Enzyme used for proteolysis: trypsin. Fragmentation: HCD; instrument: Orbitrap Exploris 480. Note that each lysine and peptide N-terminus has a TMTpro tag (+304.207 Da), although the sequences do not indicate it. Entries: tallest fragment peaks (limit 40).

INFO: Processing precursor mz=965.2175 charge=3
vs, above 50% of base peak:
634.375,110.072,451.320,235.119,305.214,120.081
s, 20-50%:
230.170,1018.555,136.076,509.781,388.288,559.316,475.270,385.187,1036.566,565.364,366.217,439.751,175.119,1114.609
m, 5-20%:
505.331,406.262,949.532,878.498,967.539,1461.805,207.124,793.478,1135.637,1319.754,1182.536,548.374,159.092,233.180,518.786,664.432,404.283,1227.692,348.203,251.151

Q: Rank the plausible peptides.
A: TVEPFASVIALPHLFSSEVNK
Confidence: 0.99
Close rivals: none close

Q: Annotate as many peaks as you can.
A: 110.072: H immonium | 120.081: F immonium | 207.124: PH-CO internal | 235.119: PH internal | 251.151: HL internal | 305.214: whole tag | 348.203: LPH internal | 406.262: b1 | 451.320: y1 | 475.270: y6-H2O^2+ | 505.331: b2 | 565.364: y2 | 634.375: b3 | 664.432: y3 | 793.478: y4 | 878.498: b5 | 949.532: b6 | 967.539: y6 | 1018.555: b7-H2O | 1036.566: b7 | 1114.609: y7 | 1135.637: b8 | 1227.692: y8 | 1319.754: b10 | 1461.805: y10

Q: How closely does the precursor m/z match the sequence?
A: The computed m/z is 965.2155; the error is therefore +2.1 ppm.

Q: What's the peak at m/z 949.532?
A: What appears at m/z 949.532 is b6, namely the first 6 residues (TVEPFA), charge 1+.